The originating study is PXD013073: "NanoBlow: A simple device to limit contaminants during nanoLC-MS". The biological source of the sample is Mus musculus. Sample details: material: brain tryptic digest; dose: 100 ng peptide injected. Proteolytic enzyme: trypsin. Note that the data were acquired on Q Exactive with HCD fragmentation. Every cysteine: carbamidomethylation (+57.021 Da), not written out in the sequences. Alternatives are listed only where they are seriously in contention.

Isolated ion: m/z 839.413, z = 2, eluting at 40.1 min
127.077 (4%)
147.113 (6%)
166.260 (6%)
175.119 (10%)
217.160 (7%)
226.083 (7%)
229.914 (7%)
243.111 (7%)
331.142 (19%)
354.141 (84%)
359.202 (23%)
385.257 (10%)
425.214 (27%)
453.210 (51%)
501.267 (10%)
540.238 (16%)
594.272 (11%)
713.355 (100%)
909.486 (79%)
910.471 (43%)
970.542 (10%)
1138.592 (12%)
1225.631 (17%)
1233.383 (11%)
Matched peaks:
y6 713.355
b3 354.141
y8 909.486
b4 453.210
a4 425.214
y3 359.202
y11 1225.631
b5 540.238
y10 1138.592
y1 175.119
b2 226.083
internal NQ 243.111
Plausible peptides:
- (pyro)-QNQVSTQPVPQEPSR (prob. 99%)
Elemental formula: C70H112N22O26; Bonds covered: 8 of 14; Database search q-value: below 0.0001; From protein: Catenin delta-2 (Ctnnd2, O35927); Protein positions: 1159-1173; Order not shown by the fragments: Q1-N2, T6-Q7, P8-V9, P10-E12, P13-S14